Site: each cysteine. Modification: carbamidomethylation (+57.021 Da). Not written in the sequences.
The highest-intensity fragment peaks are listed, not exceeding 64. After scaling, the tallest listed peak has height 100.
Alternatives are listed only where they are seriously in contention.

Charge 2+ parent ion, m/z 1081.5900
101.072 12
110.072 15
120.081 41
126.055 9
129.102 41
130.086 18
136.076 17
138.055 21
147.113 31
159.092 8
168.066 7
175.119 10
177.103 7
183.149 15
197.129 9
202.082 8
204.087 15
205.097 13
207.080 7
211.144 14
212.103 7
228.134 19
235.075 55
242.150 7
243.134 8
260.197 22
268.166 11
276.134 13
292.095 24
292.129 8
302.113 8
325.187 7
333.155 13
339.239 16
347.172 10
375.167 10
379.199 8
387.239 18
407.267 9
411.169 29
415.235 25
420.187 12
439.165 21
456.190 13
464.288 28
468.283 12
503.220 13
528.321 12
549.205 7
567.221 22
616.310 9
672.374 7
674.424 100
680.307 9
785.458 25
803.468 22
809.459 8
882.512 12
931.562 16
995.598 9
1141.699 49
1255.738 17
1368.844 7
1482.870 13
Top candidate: M[+15.9949]SGFQINLNPLKEPLGFIK (99%)
Elemental formula: C100H160N24O27S
Protein: Synaptophysin-like protein 1 (SYPL1, Q16563)
Location: 19-37
Protein's organism: Homo sapiens
Order taken from the database: M1-S2, N7-L8, P10-L11, P14-L15
Ion assignments:
101.072	imm Q
120.081	imm F
129.102	y1-H2O+
130.086	y1-NH3+
147.113	y1+
177.103	int. GF-CO
183.149	int. PL-CO
205.097	int. GF
207.080	a2+
211.144	int. PL
212.103	int. NP
228.134	int. IN
235.075	b2+
242.150	int. QI
260.197	y2+
268.166	int. PLG
276.134	int. FQ
292.095	b3+
292.129	int. SGF
325.187	int. LNP
333.155	int. GFQ
339.239	int. PLK
375.167	b4-CH4SO+
407.267	y3+
411.169	a4+
415.235	int. PLGF
420.187	int. SGFQ
439.165	b4+
464.288	y4+
468.283	int. PLKE
528.321	int. PLGFI
567.221	b5+
616.310	b6-CH4SO+
674.424	y6+
680.307	b6+
785.458	y7-H2O+
803.468	y7+
931.562	y8+
1141.699	y10+
1255.738	y11+
1482.870	y13+

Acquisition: Biological source: Homo sapiens. Experimental condition: material: ejaculated spermatozoa. Peptides were produced with trypsin as the protease. The spectra were recorded with HCD fragmentation.